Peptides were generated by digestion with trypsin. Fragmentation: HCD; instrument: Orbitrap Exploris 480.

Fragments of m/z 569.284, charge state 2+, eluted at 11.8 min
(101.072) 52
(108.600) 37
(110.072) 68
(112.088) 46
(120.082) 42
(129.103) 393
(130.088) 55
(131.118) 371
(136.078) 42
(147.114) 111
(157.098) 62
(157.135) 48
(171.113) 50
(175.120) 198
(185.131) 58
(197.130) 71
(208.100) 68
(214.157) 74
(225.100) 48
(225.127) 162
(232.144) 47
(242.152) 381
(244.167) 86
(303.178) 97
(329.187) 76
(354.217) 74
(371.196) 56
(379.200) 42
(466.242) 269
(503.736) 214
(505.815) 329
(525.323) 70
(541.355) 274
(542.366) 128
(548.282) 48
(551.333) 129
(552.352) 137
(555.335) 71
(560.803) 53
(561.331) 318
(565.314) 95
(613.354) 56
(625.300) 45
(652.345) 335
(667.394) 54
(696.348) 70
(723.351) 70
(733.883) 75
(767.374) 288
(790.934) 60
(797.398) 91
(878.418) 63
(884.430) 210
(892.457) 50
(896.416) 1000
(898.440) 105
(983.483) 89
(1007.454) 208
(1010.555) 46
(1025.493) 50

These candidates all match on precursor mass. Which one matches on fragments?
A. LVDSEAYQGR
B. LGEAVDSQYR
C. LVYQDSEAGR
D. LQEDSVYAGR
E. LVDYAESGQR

Which one? D, LQEDSVYAGR. Matched b and y ions per candidate: 3 for A, 5 for B, 3 for C, 10 for D and 2 for E.

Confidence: confident, 99%
Explained peaks:
| m/z | ion |
|---|---|
| 101.072 | immonium Q |
| 112.088 | immonium R-NH3 |
| 136.078 | immonium Y |
| 175.120 | y1 |
| 214.157 | a2 |
| 225.127 | b2-NH3 |
| 232.144 | y2 |
| 242.152 | b2 |
| 303.178 | y3 |
| 371.196 | b3 |
| 466.242 | y4 |
| 503.736 | y9-H2O^2 |
| 548.282 | y5-NH3 |
| 565.314 | y5 |
| 652.345 | y6 |
| 767.374 | y7 |
| 896.416 | y8 |
| 1007.454 | y9-NH3 |